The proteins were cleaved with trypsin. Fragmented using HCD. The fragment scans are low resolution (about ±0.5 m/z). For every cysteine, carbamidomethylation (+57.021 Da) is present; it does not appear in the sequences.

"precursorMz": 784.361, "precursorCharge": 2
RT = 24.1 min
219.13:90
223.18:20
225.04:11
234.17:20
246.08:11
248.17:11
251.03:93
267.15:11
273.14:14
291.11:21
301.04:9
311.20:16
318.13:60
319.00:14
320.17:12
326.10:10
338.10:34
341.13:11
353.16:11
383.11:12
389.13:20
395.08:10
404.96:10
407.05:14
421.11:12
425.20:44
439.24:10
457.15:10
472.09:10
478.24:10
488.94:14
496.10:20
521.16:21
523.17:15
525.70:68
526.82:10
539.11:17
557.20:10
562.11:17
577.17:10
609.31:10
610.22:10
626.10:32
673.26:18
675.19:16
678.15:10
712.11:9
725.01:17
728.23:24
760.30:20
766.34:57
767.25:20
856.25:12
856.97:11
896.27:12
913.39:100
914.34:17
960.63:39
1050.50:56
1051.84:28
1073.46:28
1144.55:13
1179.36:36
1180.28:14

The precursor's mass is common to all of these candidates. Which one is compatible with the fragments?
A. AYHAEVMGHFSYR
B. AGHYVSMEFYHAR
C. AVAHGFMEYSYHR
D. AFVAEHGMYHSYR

D

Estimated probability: 0.99
Peak assignments: 338.10 is y2 | 425.20 is y3 | 562.11 is y4 | 856.25 is y6 | 913.39 is y7 | 457.15 is y7^2 | 1050.50 is y8 | 525.70 is y8^2 | 1179.36 is y9 | 626.10 is y10^2 | 219.13 is b2 | 318.13 is b3 | 389.13 is b4 | 914.34 is y7 13C | 1180.28 is y9 13C